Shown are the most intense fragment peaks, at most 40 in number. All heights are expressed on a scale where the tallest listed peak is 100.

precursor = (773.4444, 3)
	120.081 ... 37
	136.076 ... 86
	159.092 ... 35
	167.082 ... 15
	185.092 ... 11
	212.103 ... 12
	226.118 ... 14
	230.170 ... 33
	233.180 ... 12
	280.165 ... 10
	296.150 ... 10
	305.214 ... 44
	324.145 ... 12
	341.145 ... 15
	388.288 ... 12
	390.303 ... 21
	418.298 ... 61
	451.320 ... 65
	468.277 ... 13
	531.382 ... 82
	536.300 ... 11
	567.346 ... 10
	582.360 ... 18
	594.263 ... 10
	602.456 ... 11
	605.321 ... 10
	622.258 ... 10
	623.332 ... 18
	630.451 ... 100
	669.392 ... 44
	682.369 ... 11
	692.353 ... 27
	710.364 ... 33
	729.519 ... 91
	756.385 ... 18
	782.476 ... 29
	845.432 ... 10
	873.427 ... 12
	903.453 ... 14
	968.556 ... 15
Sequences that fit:
- [TMTpro]-LLVVPQDGSHWLSMK[TMTpro] 0.99
Modified residues: a TMTpro tag on the N-terminus and a TMTpro tag on K15; Elemental formula: C94[13C]14H174N22[15N]4O27S; Calculated mass: 2317.3114 Da; Precursor mass error: +0.0 ppm; Cleavages seen: 9 of 14; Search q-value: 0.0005; Order not fixed by the main ion series: P5-H10
Explained peaks:
	120.081 ... 37 unassigned
	136.076 ... 86 unassigned
	159.092 ... 35 Imm-W
	167.082 ... 15 unassigned
	185.092 ... 11 unassigned
	212.103 ... 12 unassigned
	226.118 ... 14 PQ internal
	230.170 ... 33 unassigned
	233.180 ... 12 unassigned
	280.165 ... 10 unassigned
	296.150 ... 10 HW-CO internal
	305.214 ... 44 whole tag
	324.145 ... 12 HW internal
	341.145 ... 15 PQD internal
	388.288 ... 12 unassigned
	390.303 ... 21 a1
	418.298 ... 61 b1
	451.320 ... 65 y1
	468.277 ... 13 unassigned
	531.382 ... 82 b2
	536.300 ... 11 unassigned
	567.346 ... 10 unassigned
	582.360 ... 18 y2
	594.263 ... 10 unassigned
	602.456 ... 11 a3
	605.321 ... 10 unassigned
	622.258 ... 10 PQDGSH internal
	623.332 ... 18 unassigned
	630.451 ... 100 b3
	669.392 ... 44 y3
	682.369 ... 11 unassigned
	692.353 ... 27 unassigned
	710.364 ... 33 unassigned
	729.519 ... 91 b4
	756.385 ... 18 unassigned
	782.476 ... 29 y4
	845.432 ... 10 unassigned
	873.427 ... 12 unassigned
	903.453 ... 14 unassigned
	968.556 ... 15 y5

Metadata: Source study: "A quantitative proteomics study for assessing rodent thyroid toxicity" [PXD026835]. The sample under study is from Rattus norvegicus. Male Wistar rats were fed the direct thyroid toxicant propylthiouracil or the indirect toxicant phenytoin at two doses for 2 or 4 weeks, or 4 weeks plus 2 weeks recovery, with vehicle-diet controls, to study thyroid toxicity by multi-omics. Liver and thyroid proteomes were measured in TMTpro 16-plex mixes, each combining treatment groups, controls and a pooled reference. The runs here are the two fractions of one liver TMT mix. Experimental condition: strain: Wistar (RjHan:WI), male; material: liver; fraction: 1. The peptides come from proteins digested with trypsin. Acquired on Q Exactive HF with HCD.